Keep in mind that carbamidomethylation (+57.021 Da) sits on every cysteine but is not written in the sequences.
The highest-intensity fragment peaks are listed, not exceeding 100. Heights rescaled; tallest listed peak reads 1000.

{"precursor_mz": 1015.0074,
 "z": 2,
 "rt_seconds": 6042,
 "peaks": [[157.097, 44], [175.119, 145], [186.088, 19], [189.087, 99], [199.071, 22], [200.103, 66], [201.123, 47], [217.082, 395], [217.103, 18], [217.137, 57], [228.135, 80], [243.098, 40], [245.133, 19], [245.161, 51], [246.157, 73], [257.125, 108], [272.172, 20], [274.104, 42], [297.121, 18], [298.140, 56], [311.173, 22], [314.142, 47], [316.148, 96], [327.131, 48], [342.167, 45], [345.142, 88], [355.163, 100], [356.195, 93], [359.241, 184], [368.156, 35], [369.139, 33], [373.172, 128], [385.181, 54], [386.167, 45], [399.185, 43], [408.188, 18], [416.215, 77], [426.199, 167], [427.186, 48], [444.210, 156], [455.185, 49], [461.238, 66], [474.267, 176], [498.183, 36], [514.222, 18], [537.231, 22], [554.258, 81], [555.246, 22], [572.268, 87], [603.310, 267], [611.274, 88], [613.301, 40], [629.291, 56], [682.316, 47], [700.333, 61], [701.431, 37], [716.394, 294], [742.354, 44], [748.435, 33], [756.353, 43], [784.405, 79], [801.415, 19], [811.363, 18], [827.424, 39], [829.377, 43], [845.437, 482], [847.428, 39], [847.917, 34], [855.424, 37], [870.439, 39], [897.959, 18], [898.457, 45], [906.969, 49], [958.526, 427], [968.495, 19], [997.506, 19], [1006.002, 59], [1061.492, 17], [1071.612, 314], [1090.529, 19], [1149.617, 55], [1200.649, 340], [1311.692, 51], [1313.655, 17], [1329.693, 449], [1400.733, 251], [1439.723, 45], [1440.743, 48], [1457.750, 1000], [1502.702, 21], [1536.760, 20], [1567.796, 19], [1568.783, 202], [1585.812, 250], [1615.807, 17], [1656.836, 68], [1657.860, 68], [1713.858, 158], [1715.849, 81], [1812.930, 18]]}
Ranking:
* SEVGAQGAEELLQ[+0.9840]IEDLAR | 99%
Chemical formula: C85H141N23O34 | Error: -0.4 ppm | Explained intensity: 81% | Cleavages seen: 17 of 18 | From protein: Histidine--tRNA ligase (hisS, A0A9W6GRW3) | Protein positions: 268-286
Assignments: int(VG) = 157.097; y1+ = 175.119; int(QG) = 186.088; a2+ = 189.087; b2-H2O+ = 199.071; int(AQ) = 200.103; b2+ = 217.082; int(VGA) = 228.135; y2+ = 246.157; int(GAQ) = 257.125; b3-H2O+ = 298.140; b3+ = 316.148; b4-H2O+ = 355.163; int(VGAQ) = 356.195; y3+ = 359.241; b4+ = 373.172; int(QGAE) = 386.167; a5+ = 416.215; b5-H2O+ = 426.199; b5+ = 444.210; y4+ = 474.267; b6-H2O+ = 554.258; b6-NH3+ = 555.246; b6+ = 572.268; y5+ = 603.310; b7-H2O+ = 611.274; b7+ = 629.291; b8-H2O+ = 682.316; b8+ = 700.333; y6+ = 716.394; y14-H2O++ = 784.405; b9-H2O+ = 811.363; y7-H2O+ = 827.424; b9+ = 829.377; y7+ = 845.437; y17-H2O++ = 897.959; y17-NH3++ = 898.457; y17++ = 906.969; y8+ = 958.526; parent-H2O++ = 1006.002; y9+ = 1071.612; y10+ = 1200.649; y11-H2O+ = 1311.692; y11+ = 1329.693; y12+ = 1400.733; y13+ = 1457.750; y14-H2O+ = 1567.796; y14-NH3+ = 1568.783; y14+ = 1585.812; y15+ = 1656.836; y16+ = 1713.858; y17+ = 1812.930

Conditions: The biological material was derived from Methylocystis hydrogenophila. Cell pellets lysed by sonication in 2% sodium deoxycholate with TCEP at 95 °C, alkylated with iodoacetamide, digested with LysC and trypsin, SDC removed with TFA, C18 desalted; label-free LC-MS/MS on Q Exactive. Experimental condition: strain: SC2; material: cells. Peptides were generated by digestion with trypsin. Acquisition instrument: Q Exactive.